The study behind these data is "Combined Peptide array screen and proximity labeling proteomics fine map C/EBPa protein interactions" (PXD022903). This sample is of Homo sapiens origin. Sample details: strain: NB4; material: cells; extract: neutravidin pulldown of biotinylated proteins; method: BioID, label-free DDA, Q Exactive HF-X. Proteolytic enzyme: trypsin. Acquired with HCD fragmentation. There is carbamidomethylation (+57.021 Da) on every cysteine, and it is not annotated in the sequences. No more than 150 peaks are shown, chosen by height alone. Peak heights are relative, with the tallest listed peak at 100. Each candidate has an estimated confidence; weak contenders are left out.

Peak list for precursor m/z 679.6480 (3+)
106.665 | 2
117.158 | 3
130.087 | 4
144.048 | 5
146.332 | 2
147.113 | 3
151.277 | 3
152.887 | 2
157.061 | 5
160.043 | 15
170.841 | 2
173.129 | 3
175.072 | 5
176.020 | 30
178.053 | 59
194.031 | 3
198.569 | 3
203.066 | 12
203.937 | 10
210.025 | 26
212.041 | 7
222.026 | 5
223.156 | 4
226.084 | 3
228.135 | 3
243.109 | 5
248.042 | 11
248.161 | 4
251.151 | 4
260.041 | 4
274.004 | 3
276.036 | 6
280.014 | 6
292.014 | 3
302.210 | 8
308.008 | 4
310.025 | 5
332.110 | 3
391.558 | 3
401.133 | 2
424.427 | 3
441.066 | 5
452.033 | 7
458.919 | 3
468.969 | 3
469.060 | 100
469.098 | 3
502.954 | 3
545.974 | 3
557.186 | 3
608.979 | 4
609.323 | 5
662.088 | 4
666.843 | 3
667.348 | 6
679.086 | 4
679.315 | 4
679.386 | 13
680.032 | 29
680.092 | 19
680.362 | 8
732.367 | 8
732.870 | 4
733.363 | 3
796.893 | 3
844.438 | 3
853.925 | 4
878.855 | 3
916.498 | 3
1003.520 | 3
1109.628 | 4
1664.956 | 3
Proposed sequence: SDENQMDLTSSHTVMITK
Estimated confidence: very likely
Precursor mass error: +1.5 ppm
Intensity explained: 11%
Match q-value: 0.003
Taxon: Homo sapiens
Specificity: one end was not made by the enzyme
Stretches of unproven order: S1-D2, N4-Q5, L8-T9, S11-I16
Interpreted peaks: 130.09 (y1-17); 147.11 (y1); 175.07 (a2); 203.07 (b2); 248.16 (y2); 332.11 (b3); 557.19 (b5-17); 609.32 (y11^2); 666.84 (y12^2); 732.37 (y13^2); 732.87 (y13^2 M+1); 916.50 (y8); 1003.52 (y9)